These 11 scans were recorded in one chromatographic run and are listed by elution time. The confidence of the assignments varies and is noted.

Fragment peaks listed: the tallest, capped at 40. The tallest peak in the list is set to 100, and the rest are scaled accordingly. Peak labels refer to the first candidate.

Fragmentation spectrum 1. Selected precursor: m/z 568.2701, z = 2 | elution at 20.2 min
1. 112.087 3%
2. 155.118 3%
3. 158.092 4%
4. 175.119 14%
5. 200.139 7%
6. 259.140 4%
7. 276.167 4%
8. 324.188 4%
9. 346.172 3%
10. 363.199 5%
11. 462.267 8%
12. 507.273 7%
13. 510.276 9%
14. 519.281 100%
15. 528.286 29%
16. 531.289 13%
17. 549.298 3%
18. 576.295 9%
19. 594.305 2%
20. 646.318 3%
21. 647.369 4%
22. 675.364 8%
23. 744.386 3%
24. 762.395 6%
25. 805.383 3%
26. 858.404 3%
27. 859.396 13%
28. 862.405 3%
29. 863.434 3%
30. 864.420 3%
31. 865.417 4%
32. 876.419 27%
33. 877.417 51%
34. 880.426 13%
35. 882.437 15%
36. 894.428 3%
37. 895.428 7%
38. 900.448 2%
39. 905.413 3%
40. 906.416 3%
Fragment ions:
175.119,y1
276.167,y2
363.199,y3
462.267,y4
507.273,b2
158.092,y1-NH3
259.140,y2-NH3
346.172,y3-NH3
531.289,y5-H3PO4
646.318,y6-H3PO4
576.295,b3-H3PO4
675.364,b4-H3PO4
762.395,b5-H3PO4
519.281,precursor-H3PO4²⁺
112.087,imm R-NH3
Shortlist:
  (tmtpro)-SDS(ph)VSTR (very strong, 98%)

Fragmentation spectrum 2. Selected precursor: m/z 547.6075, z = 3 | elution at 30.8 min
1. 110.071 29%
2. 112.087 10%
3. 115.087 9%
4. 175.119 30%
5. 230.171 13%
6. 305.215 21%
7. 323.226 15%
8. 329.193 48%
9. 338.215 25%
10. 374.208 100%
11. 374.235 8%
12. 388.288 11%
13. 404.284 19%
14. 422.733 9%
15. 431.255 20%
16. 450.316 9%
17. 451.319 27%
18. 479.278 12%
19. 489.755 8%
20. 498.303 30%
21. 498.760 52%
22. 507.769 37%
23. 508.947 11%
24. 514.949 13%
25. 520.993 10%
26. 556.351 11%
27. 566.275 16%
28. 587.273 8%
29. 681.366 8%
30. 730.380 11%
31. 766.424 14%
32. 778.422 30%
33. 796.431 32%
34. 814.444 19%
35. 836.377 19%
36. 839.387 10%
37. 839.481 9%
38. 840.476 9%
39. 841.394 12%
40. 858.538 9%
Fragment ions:
175.119,y1
329.193,y3
374.208,b4²⁺
422.733,b5²⁺
479.278,b6²⁺
796.431,y8-H3PO4
730.380,b4-NH3
514.949,precursor-H3PO4³⁺
112.087,imm R-NH3
305.215,whole tag
Shortlist:
  (tmtpro)-RGNDPLTSS(ph)PGR (moderate, 70%)
  (tmtpro)-RGNDPLTS(ph)SPGR (very weak, 10%)
  (tmtpro)-RGNDPLT(ph)SSPGR (very weak, 5%)
Localization is not certain.

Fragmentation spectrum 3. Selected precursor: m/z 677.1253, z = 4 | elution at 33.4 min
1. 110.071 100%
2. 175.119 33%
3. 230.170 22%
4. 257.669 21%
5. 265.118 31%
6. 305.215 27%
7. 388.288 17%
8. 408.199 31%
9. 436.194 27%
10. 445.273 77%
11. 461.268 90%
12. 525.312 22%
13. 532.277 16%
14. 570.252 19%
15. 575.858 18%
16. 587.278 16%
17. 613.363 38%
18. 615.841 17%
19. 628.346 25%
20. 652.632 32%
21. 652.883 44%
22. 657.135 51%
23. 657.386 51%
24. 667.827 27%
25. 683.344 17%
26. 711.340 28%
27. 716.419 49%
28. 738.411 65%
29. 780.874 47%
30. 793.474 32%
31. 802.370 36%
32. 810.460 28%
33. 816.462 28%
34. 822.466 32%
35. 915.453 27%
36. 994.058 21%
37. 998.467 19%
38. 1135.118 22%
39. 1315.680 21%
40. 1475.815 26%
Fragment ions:
793.474,y5
1475.815,y12
738.411,y12²⁺
716.419,y16³⁺
615.841,b6²⁺
461.268,b2-H3PO4
652.632,precursor-H3PO4⁴⁺
305.215,whole tag
652.883,precursor-H3PO4⁴⁺+i
Shortlist:
  (tmtpro)-SS(ph)PAAK(tmtpro)PGSTPSRPSSAK(tmtpro) (weak, 50%)
  (tmtpro)-S(ph)SPAAK(tmtpro)PGSTPSRPSSAK(tmtpro) (very weak, 10%)
Localization is not certain.

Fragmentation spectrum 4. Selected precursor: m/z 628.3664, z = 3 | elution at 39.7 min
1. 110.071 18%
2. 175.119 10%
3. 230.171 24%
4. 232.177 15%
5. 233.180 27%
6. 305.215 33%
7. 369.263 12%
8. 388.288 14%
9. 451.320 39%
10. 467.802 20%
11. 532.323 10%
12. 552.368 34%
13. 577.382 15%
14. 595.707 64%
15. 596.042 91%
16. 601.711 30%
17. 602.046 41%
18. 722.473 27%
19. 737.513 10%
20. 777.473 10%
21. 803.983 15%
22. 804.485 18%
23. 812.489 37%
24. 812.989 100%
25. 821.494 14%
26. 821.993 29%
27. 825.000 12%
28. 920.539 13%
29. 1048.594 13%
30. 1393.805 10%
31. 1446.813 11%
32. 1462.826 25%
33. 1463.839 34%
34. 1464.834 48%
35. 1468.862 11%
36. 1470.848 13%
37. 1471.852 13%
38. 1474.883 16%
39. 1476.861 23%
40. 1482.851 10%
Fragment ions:
451.320,y1
552.368,y2
722.473,y4
737.513,b1
369.263,b1²⁺
920.539,y6-H3PO4
1048.594,y7-H3PO4
467.802,b3-H3PO4²⁺
532.323,b4-H3PO4²⁺
595.707,precursor-H3PO4³⁺
305.215,whole tag
596.042,precursor-H3PO4³⁺+i
Shortlist:
  (tmtpro)-K(tmtpro)QS(ph)EGLTK(tmtpro) (very strong, 99%)

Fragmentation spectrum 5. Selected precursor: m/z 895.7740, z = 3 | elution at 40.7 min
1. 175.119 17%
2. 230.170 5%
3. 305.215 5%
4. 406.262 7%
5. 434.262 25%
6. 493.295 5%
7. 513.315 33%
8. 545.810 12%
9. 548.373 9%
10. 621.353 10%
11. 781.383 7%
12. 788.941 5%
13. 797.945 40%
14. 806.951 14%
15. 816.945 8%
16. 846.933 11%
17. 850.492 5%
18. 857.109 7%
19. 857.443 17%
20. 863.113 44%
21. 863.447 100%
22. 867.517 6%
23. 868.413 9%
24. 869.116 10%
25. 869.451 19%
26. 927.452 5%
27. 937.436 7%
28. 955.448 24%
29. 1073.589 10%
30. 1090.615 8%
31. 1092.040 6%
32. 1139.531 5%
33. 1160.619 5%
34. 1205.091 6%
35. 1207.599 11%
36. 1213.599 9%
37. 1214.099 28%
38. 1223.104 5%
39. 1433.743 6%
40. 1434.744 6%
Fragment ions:
175.119,y1
513.315,y4
867.517,y7
434.262,y7²⁺
406.262,b1
493.295,b2
621.353,b3
781.383,b4
868.413,b5
955.448,b6
1139.531,b8
850.492,y7-NH3
1090.615,y10-H3PO4
545.810,y10-H3PO4²⁺
816.945,y16-H3PO4²⁺
937.436,b6-H2O
927.452,a6
863.113,precursor-H3PO4³⁺
305.215,whole tag
863.447,precursor-H3PO4³⁺+i
Shortlist:
  (tmtpro)-TSQC(cam)SSPSLSASPGS(ph)PTRPQIR (very strong, 98%)

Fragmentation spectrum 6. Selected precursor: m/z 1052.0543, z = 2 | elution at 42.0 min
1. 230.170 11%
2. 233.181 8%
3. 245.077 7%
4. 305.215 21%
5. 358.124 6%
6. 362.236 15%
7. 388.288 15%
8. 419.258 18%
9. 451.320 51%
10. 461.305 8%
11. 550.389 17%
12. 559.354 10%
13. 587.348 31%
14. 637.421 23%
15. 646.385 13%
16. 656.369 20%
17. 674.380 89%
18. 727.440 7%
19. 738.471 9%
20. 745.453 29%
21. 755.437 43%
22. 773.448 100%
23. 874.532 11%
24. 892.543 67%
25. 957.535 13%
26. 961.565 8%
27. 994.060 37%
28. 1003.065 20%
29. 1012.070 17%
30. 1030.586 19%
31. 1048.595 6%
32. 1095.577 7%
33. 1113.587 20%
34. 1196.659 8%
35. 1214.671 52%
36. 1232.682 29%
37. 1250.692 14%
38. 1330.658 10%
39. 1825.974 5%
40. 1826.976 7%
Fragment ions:
451.320,y1
550.389,y2
637.421,y3
738.471,y4
892.543,y6
1330.658,y10
362.236,b1
419.258,b2
587.348,b4
674.380,b5
773.448,b6
957.535,b8
874.532,y6-H2O
961.565,y7-H3PO4
1048.595,y8-H3PO4
1232.682,y10-H3PO4
656.369,b5-H2O
755.437,b6-H2O
1113.587,b10-H3PO4
559.354,a4
646.385,a5
745.453,a6
1003.065,precursor-H3PO4²⁺
305.215,whole tag
Shortlist:
  (tmtpro)-GGPASVPSSS(ph)PGTSVK(tmtpro) (strong, 95%)

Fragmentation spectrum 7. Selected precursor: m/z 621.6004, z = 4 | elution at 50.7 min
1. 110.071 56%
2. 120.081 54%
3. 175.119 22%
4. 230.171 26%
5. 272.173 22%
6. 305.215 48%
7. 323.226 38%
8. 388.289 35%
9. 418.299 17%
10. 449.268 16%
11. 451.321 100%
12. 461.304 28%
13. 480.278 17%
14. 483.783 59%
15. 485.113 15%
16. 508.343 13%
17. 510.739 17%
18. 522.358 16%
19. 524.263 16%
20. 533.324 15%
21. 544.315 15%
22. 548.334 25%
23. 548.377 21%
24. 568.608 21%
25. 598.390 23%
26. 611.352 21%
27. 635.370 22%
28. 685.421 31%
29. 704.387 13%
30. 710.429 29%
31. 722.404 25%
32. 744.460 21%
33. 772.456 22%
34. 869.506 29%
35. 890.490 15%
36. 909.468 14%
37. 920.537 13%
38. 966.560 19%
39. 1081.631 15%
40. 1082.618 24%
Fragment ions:
451.321,y1
598.390,y2
685.421,y3
772.456,y4
869.506,y5
966.560,y6
483.783,y6²⁺
449.268,b2
548.334,b3
635.370,b4
722.404,b5
704.387,b5-H2O
890.490,b7-H3PO4
710.429,b9-H3PO4²⁺
120.081,imm F
305.215,whole tag
Shortlist:
  (tmtpro)-GSVSSVS(ph)PK(tmtpro)PPSSFK(tmtpro) (very strong, 98%)

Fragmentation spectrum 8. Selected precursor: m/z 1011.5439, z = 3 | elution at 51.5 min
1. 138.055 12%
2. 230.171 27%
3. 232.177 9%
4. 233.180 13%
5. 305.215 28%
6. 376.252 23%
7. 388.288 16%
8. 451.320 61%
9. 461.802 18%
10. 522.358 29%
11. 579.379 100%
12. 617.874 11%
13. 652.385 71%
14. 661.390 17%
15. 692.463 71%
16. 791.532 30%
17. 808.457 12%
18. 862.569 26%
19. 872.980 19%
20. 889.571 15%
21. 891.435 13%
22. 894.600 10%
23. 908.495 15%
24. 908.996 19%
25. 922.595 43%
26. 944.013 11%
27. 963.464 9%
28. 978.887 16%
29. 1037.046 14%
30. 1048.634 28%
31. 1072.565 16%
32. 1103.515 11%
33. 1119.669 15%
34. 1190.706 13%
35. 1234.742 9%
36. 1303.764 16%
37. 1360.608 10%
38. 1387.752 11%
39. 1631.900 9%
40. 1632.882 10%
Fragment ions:
451.320,y1
522.358,y2
579.379,y3
692.463,y4
791.532,y5
862.569,y6
1048.634,y8
1119.669,y9
1190.706,y10
1631.900,y14
376.252,b1
922.595,b4
461.802,b4²⁺
1234.742,b7
617.874,b7²⁺
891.435,y15-NH3²⁺
1303.764,b8-H3PO4
652.385,b8-H3PO4²⁺
808.457,b11-H3PO4²⁺
872.980,b12-H3PO4²⁺
908.495,b13-H3PO4²⁺
944.013,b14-H3PO4²⁺
1037.046,b16-H3PO4²⁺
1072.565,b17-H3PO4²⁺
894.600,a4
978.887,precursor-H3PO4³⁺
305.215,whole tag
908.996,b13-H3PO4²⁺+i
Shortlist:
  (tmtpro)-AGGK(tmtpro)PSQS(ph)PSQEAAGEAVLGAK(tmtpro) (strong, 95%)

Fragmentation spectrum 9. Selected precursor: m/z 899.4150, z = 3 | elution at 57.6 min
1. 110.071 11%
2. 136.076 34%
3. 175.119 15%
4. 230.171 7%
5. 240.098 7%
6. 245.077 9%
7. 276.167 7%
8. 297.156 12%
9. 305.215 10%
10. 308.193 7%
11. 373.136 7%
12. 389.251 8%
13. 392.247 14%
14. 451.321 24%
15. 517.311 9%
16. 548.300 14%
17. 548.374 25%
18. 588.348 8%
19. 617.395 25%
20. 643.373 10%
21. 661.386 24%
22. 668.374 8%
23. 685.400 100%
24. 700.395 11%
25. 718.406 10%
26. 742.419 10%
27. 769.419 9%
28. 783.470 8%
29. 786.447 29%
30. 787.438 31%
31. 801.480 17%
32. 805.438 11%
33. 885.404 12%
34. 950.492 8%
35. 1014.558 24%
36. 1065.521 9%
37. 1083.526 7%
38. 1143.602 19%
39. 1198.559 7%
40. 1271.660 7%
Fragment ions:
175.119,y1
276.167,y2
389.251,y3
517.311,y4
588.348,y5
685.400,y6
786.447,y7
1014.558,y9
1143.602,y10
1271.660,y11
392.247,b1
668.374,y6-NH3
769.419,y7-NH3
548.300,b3-H3PO4
661.386,b4-H3PO4
718.406,b5-H3PO4
805.438,b6-H3PO4
885.404,b6-H2O
1083.526,b8-H3PO4
1198.559,b9-H3PO4
245.077,internal DE
297.156,internal PAQ
373.136,internal DEQ
136.076,imm Y
305.215,whole tag
Shortlist:
  (tmtpro)-SSS(ph)LGSYDDEQEDLTPAQLTR (weak, 60%)
  (tmtpro)-SS(ph)SLGSYDDEQEDLTPAQLTR (very weak, 35%)
Localization is not certain.

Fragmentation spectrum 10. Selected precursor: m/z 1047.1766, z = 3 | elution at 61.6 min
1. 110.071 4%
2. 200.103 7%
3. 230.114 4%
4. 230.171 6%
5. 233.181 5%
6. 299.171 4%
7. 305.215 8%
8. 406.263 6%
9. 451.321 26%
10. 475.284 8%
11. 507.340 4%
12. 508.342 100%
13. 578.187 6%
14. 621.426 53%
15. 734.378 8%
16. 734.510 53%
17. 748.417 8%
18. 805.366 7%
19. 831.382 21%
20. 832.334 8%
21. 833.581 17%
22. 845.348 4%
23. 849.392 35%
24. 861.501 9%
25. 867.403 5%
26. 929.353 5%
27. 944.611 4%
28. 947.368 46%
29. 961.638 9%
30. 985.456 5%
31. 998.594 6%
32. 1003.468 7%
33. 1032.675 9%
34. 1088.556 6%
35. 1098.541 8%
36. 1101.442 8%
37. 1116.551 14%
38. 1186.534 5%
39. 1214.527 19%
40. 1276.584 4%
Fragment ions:
451.321,y1
508.342,y2
621.426,y3
734.510,y4
833.581,y5
961.638,y6
1032.675,y7
406.263,b1
832.334,b5
947.368,b6
1101.442,b8
1214.527,b9
944.611,y6-NH3
475.284,b2-H3PO4
849.392,b6-H3PO4
929.353,b6-H2O
1003.468,b8-H3PO4
1116.551,b9-H3PO4
1276.584,b10-H3PO4
1186.534,a9
200.103,internal QA
230.114,internal TQ
299.171,internal AQV
305.215,whole tag
Shortlist:
  (tmtpro)-TS(ph)GSDDPGIC(cam)SNTDSTQAQVLLGK(tmtpro) (weak, 60%)
  (tmtpro)-TSGS(ph)DDPGIC(cam)SNTDSTQAQVLLGK(tmtpro) (very weak, 35%)
Localization is not certain.

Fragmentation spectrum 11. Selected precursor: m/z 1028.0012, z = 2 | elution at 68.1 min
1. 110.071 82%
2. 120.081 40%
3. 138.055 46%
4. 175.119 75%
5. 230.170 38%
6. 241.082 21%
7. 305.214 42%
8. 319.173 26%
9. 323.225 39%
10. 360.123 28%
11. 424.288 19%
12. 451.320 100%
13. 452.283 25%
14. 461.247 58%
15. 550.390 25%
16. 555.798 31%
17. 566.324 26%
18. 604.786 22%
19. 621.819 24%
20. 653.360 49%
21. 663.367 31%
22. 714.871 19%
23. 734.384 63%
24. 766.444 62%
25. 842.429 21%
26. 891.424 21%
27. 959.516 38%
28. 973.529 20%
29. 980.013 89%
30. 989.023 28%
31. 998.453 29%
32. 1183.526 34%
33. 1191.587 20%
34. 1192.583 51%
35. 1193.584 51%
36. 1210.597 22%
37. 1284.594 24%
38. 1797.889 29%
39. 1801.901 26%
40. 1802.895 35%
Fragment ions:
175.119,y1
734.384,y6
452.283,b1
566.324,b2
653.360,b3
766.444,b4
1191.587,y10-H3PO4
424.288,a1
120.081,imm F
305.214,whole tag
Shortlist:
  (tmtpro)-FNSLPQYS(ph)PVTFDR (strong, 90%)

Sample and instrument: Organism of origin: Homo sapiens. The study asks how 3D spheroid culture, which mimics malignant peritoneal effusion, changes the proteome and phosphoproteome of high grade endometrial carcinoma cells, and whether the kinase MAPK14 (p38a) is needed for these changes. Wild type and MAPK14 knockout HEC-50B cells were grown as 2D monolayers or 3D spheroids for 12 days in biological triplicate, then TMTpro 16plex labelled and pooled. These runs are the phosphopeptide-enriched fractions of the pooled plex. Conditions of this sample: strain: HEC-50B; material: cells; time: 12 days culture; extract: phosphopeptides (Fe-NTA enrichment); mixed conditions: wild type and MAPK14 knockout, 2D monolayer and 3D spheroid; fraction: 3. The proteins underwent trypsin digestion. Instrument: Orbitrap Exploris 480, HCD.